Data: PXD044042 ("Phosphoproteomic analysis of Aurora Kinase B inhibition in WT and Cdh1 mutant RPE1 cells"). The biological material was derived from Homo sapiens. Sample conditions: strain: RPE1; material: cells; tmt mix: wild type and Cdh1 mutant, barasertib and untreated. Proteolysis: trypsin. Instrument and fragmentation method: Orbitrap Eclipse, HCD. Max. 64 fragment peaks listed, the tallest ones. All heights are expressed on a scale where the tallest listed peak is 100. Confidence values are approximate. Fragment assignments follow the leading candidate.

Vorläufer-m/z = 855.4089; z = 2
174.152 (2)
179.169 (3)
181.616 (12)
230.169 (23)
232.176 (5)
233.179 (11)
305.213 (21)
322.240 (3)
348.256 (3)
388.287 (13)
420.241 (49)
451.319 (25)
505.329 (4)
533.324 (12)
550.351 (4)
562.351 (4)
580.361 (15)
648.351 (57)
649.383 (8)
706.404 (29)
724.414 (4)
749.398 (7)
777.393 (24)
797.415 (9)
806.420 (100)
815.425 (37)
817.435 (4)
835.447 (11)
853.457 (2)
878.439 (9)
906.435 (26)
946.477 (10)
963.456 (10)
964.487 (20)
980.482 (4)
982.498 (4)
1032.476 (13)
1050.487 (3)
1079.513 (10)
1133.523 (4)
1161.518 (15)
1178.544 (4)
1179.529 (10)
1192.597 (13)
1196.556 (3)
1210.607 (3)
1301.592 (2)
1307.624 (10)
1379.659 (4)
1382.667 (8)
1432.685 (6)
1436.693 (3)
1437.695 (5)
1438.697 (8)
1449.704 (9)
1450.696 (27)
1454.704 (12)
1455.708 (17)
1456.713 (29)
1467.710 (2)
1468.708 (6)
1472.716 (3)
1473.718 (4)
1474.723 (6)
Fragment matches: cleaved tag = 305.213; b1 = 420.241; y1 = 451.319; a2 = 505.329; b2 = 533.324; y2-18 = 562.351; y2 = 580.361; b3 = 648.351; y3-98 = 649.383; y4-98 = 706.404; a4 = 749.398; b4 = 777.393; parent-98^2 = 806.420; y5-98 = 835.447; a5 = 878.439; b5 = 906.435; b6 = 963.456; y6-98 = 964.487; b7-98 = 1032.476; y7-98 = 1079.513; b8-98 = 1161.518; y8-98 = 1192.597
Best hit: [+304.2071]-DLDEEGS[+79.9663]EK[+304.2071]
ID confidence: 0.99
Modifications: a TMTpro tag on the N-terminus, phosphorylation on S7 and a TMTpro tag on K9
Elemental formula: C56[13C]14H115N12[15N]4O30P
Calculated mass: 1708.8054 Da
Error: -1.2 ppm
Intensity explained: 59%
Protein: 17S U2 SnRNP complex component HTATSF1 (HTATSF1, O43719)
Protein positions: 573-581
Neutral mass: 1708.803 Da